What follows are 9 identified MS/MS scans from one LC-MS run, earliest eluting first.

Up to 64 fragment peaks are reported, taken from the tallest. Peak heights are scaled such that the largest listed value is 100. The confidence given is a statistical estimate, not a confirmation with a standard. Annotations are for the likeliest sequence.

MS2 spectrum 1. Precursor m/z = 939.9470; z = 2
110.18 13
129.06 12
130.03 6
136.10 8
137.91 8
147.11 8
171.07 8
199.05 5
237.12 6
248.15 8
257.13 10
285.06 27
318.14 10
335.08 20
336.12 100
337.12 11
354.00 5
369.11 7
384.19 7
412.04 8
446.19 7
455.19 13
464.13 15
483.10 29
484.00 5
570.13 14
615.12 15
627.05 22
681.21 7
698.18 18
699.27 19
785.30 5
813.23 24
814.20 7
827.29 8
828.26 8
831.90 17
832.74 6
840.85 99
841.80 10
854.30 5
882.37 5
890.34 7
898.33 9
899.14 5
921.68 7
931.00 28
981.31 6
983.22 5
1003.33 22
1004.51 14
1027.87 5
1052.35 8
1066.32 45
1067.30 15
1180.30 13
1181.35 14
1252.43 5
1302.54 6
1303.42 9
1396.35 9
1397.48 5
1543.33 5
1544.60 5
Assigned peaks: 147.11 = y1, 248.15 = y2, 335.08 = y3, 464.13 = y4, 627.05 = y5, 698.18 = y6, 827.29 = y7, 898.33 = y8, 1066.32 = y10, 1180.30 = y11, 1396.35 = y13, 840.85 = y15(2+), 890.34 = y16(2+), 199.05 = b2, 336.12 = b3, 483.10 = b4, 570.13 = b5, 699.27 = b6, 813.23 = b7, 981.31 = b9, 1052.35 = b10, 1181.35 = b11, 1252.43 = b12, 1544.60 = b14, 446.19 = y4-18, 831.90 = y15-18(2+), 171.07 = a2, 455.19 = a4, 785.30 = a7, 882.37 = a8, 318.14 = b3-18 or y3-17, 931.00 = precursor-18(2+), 136.10 = immonium Y, 484.00 = b4 isotope, 814.20 = b7 isotope, 899.14 = y8 isotope, 1067.30 = y10 isotope
Best candidate: VVHFSENPAAEAYESTK [confident]
Theoretical neutral mass: 1877.8796 Da
Bonds covered: 15 of 16
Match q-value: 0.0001
Source protein: GM14169p (Mad1, Q95S25)
Residues whose order the peaks leave open: P8-A9

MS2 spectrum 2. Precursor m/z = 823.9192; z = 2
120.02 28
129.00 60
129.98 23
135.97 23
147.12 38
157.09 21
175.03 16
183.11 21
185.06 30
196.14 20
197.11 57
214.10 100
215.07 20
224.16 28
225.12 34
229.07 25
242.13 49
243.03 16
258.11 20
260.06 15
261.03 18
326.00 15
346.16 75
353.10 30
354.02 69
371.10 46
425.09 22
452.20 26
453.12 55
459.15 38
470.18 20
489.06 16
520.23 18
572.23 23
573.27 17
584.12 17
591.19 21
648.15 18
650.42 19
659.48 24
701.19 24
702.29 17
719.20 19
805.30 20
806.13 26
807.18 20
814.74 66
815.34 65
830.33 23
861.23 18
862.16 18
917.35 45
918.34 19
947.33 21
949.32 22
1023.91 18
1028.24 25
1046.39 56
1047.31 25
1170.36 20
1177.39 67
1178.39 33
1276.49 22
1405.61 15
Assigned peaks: 147.12 = y1, 346.16 = y3, 459.15 = y4, 572.23 = y5, 701.19 = y6, 830.33 = y7, 917.35 = y8, 1046.39 = y9, 1177.39 = y10, 1276.49 = y11, 1405.61 = y12, 242.13 = b2, 371.10 = b3, 470.18 = b4, 129.00 = y1-18, 258.11 = y2-17, 224.16 = b2-18, 225.12 = b2-17, 353.10 = b3-18, 354.02 = b3-17, 452.20 = b4-18, 453.12 = b4-17, 584.12 = b5-17, 1170.36 = b10-18, 214.10 = a2, 814.74 = precursor-18(2+), 918.34 = y8 isotope, 1047.31 = y9 isotope, 1178.39 = y10 isotope
Best candidate: QIEVMESEELIAQK [confident]
Theoretical neutral mass: 1645.8233 Da
Bonds covered: 11 of 13
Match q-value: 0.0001
Source protein: E3 ubiquitin-protein ligase Bre1 (Bre1, Q9VRP9)
Residues whose order the peaks leave open: Q1-I2, A12-Q13

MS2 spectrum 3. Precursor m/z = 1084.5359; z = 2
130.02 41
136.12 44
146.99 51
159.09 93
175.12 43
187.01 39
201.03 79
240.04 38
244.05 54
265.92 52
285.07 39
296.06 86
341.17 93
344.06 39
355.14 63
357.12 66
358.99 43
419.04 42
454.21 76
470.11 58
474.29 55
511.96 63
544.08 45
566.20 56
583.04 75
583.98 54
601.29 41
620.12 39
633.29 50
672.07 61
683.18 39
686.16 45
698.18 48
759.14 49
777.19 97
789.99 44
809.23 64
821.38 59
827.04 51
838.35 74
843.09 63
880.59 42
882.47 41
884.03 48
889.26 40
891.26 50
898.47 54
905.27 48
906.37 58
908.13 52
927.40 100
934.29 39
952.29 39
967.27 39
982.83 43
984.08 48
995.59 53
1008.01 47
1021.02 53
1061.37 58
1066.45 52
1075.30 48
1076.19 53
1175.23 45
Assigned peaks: 146.99 = y1, 341.17 = y3, 454.21 = y4, 583.04 = y5, 838.35 = y8, 967.27 = y9, 201.03 = b2, 601.29 = b5, 296.06 = b3-18, 1075.30 = precursor-18(2+), 159.09 = immonium W
Best candidate: ISIWTADGNNEEAALEIGHK [probable]
Theoretical neutral mass: 2167.0546 Da
Bonds covered: 8 of 19
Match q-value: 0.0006
Source protein: Eukaryotic translation initiation factor 4E1 (eIF4E1, P48598)
Residues whose order the peaks leave open: I1-S2, I3-T5, A6-E11, A13-L15, G18-H19

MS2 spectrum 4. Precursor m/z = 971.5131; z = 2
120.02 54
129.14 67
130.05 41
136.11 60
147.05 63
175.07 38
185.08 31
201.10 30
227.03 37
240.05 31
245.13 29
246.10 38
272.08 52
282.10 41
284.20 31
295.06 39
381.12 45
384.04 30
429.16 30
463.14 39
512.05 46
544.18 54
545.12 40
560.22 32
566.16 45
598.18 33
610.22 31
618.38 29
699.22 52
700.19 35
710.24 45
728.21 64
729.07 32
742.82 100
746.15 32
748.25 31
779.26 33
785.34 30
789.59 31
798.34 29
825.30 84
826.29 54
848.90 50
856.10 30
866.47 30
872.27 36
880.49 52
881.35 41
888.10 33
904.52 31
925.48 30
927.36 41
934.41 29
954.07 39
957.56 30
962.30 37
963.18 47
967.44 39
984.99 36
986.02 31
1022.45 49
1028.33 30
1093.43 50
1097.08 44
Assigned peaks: 175.07 = y1, 272.08 = y2, 779.26 = y7, 1022.45 = y10, 1093.43 = y11, 742.82 = y14(2+), 240.05 = b3-18, 962.30 = precursor-18(2+), 120.02 = immonium F
Best candidate: EGASLPFFASGVSAVIHPR [probable]
Theoretical neutral mass: 1941.0108 Da
Bonds covered: 6 of 18
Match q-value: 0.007
Source protein: Oxygen-dependent coproporphyrinogen-III oxidase (Coprox, Q9V3D2)
Residues whose order the peaks leave open: E1-L5, P6-F8, S10-V12, S13-H17

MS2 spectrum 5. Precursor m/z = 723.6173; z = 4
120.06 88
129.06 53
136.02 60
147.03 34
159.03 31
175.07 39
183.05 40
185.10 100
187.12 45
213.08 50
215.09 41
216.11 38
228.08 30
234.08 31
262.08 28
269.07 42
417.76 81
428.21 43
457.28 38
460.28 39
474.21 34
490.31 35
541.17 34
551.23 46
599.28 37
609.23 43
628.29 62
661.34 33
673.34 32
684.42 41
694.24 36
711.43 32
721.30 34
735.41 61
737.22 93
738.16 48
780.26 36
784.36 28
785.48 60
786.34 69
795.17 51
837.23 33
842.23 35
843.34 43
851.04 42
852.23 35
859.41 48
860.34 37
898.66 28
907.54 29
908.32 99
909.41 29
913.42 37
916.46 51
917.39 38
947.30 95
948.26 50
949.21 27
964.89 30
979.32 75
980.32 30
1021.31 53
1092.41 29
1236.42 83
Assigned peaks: 269.07 = y2, 599.28 = y6, 785.48 = y7, 842.23 = y8, 979.32 = y9, 1092.41 = y10, 735.41 = y13(2+), 786.34 = y14(2+), 859.41 = y15(2+), 916.46 = y16(2+), 187.12 = b2, 551.23 = b5, 737.22 = b7, 417.76 = b8(2+), 947.30 = b9, 474.21 = b9(2+), 661.34 = b12(2+), 907.54 = y16-18(2+), 964.89 = y17-17(2+), 120.06 = immonium F, 136.02 = immonium Y, 159.03 = immonium W, 738.16 = b7 isotope, 948.26 = b9 isotope, 980.32 = y9 isotope
Best candidate: ADVHQGEPLLNFTTIYLHGWATGTHI [confident]
Theoretical neutral mass: 2890.4402 Da
Bonds covered: 15 of 25
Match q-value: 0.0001
Source protein: RH48588p (AIMP3, Q8MTU4)
Residues whose order the peaks leave open: A1-D2, V3-Q5, G6-E7, T14-Y16, A21-T24, H25-I26

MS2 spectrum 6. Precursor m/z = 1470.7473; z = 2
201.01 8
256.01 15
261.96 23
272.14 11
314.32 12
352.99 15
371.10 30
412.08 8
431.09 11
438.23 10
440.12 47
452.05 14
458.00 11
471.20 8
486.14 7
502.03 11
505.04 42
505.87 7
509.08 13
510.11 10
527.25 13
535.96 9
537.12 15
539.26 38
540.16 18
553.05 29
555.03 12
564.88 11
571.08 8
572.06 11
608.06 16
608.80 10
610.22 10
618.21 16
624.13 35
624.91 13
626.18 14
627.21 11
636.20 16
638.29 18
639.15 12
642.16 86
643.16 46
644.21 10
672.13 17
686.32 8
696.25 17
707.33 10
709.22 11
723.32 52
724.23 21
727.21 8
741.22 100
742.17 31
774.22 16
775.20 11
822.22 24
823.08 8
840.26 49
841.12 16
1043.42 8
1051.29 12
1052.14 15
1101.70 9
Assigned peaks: 261.96 = y2, 505.04 = y4, 618.21 = y5, 774.22 = y7, 1051.29 = y9, 371.10 = b4, 458.00 = b5, 571.08 = b6, 642.16 = b7, 741.22 = b8, 840.26 = b9, 431.09 = y3-17, 352.99 = b4-18, 440.12 = b5-18, 553.05 = b6-18, 624.13 = b7-18, 723.32 = b8-18, 822.22 = b9-18, 505.87 = y4 isotope, 643.16 = b7 isotope, 724.23 = b8-18 isotope, 742.17 = b8 isotope, 823.08 = b9-18 isotope, 841.12 = b9 isotope
Best candidate: DSPASLAVVPFSAVGITYNNYGVLGWSR [probable]
Theoretical neutral mass: 2939.4818 Da
Bonds covered: 11 of 27
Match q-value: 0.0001
Source protein: RNA helicase (fs(1)Yb, A0A075BHV8)
Residues whose order the peaks leave open: D1-A4, P10-N19, N20-Y21, G22-V23, G25-W26, S27-R28

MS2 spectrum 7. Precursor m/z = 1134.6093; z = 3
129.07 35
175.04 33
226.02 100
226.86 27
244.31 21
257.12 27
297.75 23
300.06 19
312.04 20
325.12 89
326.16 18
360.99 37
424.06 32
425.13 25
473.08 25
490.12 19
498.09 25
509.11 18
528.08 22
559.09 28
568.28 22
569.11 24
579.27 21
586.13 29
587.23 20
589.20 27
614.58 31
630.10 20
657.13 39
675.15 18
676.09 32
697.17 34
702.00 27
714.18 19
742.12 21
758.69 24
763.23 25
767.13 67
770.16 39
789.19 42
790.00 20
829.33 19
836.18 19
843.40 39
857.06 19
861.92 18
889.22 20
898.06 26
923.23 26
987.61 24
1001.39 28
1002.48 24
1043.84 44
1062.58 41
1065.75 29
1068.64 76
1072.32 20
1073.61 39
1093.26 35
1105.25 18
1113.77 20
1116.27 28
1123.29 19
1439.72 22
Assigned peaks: 175.04 = y1, 360.99 = y3, 490.12 = y4, 589.20 = y5, 789.19 = y7, 1001.39 = y9, 1072.32 = y10, 1043.84 = y20(2+), 1093.26 = y21(2+), 843.40 = y24(3+), 1439.72 = y27(2+), 1073.61 = b20(2+), 473.08 = y4-17, 770.16 = b7-17, 790.00 = y7 isotope
Best candidate: SLPQVVYSDIDVSNLANKSDLAALVSLVESVR [probable]
Theoretical neutral mass: 3400.8090 Da
Bonds covered: 12 of 31
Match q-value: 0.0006
Source protein: Anastral spindle 2, isoform A (ana2, Q9XZ31)
Residues whose order the peaks leave open: S1-V5, V6-S8, D9-D11, S13-D20, L21-A22, L24-V25, S26-L27, S30-V31

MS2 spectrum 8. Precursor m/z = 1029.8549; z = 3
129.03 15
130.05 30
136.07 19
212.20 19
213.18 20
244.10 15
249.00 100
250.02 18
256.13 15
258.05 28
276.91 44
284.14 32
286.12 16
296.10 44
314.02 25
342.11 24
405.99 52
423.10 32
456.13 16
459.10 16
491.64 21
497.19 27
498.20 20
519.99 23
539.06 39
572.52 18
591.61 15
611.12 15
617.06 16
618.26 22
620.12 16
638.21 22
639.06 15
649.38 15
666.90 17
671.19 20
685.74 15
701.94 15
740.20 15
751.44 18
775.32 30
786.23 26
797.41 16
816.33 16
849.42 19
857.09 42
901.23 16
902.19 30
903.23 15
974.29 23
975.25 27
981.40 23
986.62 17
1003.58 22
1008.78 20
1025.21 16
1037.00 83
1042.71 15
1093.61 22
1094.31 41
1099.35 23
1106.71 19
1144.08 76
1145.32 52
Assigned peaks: 423.10 = y3, 212.20 = y3(2+), 974.29 = y8, 1037.00 = y18(2+), 1093.61 = y19(2+), 857.09 = y22(3+), 276.91 = b2, 405.99 = b3, 519.99 = b4, 617.06 = b5, 902.19 = b7, 249.00 = a2, 136.07 = immonium Y, 903.23 = b7 isotope
Best candidate: M(+15.99)EENPWVNPIAEQYLLGISHVIDYLK [probable]
Theoretical neutral mass: 3086.5423 Da
Bonds covered: 8 of 25
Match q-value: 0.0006
Source protein: Ras suppressor protein 1 (ics, Q9V428)
Residues whose order the peaks leave open: M1-E2, W6-V7, P9-I18, S19-D23, Y24-K26

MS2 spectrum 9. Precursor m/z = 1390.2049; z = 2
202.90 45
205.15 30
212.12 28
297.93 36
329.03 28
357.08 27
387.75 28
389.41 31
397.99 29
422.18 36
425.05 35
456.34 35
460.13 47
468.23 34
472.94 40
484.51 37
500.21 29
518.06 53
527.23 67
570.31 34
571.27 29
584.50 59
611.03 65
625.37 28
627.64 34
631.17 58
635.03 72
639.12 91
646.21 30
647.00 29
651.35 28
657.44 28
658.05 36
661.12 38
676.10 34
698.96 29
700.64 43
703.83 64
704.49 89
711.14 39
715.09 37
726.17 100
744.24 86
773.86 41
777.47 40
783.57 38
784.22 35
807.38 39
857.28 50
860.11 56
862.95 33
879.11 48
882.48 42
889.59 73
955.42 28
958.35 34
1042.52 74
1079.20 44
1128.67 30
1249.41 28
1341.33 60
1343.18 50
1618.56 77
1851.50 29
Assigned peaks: 958.35 = y9, 518.06 = b5, 631.17 = b6, 744.24 = b7, 857.28 = b8, 1042.52 = b11, 726.17 = b7-18, 500.21 = b5-18 or y4-17
Best candidate: SSDEVLLIGAGITLYEC(+57.02)LAAADQLEK [probable]
Theoretical neutral mass: 2778.3997 Da
Bonds covered: 6 of 25
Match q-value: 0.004
Source protein: transketolase (Tkt, Q9VHN7)
Residues whose order the peaks leave open: S1-V5, G9-G11, I12-C17, L18-K26

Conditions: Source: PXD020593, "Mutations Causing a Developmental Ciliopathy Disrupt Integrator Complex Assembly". The study covers Drosophila melanogaster and Homo sapiens. Sample conditions: strain: S2. Protease: trypsin. Acquisition instrument: Orbitrap Fusion. Expect fragment mass errors of up to 0.5 m/z.